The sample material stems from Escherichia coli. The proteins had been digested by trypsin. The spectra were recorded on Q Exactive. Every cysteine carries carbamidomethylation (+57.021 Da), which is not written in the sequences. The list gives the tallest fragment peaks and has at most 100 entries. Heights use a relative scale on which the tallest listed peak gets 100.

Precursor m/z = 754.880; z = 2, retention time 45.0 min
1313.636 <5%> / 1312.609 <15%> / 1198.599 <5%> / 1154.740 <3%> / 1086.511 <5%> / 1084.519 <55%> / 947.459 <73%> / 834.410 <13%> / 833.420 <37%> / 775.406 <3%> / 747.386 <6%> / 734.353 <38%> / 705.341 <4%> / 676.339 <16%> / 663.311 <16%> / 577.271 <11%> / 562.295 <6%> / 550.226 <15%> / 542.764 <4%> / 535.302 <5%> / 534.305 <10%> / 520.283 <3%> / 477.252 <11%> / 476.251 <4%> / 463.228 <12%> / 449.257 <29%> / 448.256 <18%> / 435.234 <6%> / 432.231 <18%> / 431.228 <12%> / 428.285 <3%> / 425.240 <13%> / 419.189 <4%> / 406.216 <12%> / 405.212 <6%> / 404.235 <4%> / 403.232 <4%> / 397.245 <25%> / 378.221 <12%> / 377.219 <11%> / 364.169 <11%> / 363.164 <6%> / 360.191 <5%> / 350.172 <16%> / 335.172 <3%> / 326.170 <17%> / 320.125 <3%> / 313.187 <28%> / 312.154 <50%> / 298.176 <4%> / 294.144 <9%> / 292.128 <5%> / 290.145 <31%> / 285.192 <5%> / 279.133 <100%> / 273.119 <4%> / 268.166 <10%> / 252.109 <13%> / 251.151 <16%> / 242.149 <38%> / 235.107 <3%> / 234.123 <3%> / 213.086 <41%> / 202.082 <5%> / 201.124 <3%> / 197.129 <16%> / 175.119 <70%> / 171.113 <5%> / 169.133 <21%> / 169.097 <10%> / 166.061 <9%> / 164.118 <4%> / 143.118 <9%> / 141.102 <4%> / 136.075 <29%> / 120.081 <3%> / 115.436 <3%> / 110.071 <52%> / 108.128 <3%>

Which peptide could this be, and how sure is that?
VPDIHNVALMEDR (99%)

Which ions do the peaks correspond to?
H immonium (110.071), internal VA-28 (143.118), a2 (169.133), internal VA (171.113), y1 (175.119), b2 (197.129), internal PD (213.086), internal IH (251.151), internal HN (252.109), y2-17 (273.119), y2 (290.145), b3-18 (294.144), b3 (312.154), internal PDI (326.170), a4 (397.245), y3 (419.189), b4 (425.240), internal PDIH (463.228), a5 (534.305), y9(2+) (542.764), y4 (550.226), b5 (562.295), internal PDIHN (577.271), y5 (663.311), b6 (676.339), y12(2+) (705.341), y6 (734.353), b7 (775.406), y7 (833.420), y8 (947.459), y9 (1084.519), y11 (1312.609)

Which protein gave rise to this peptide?
Malate synthase G (glcB, P37330), residues 620 to 632.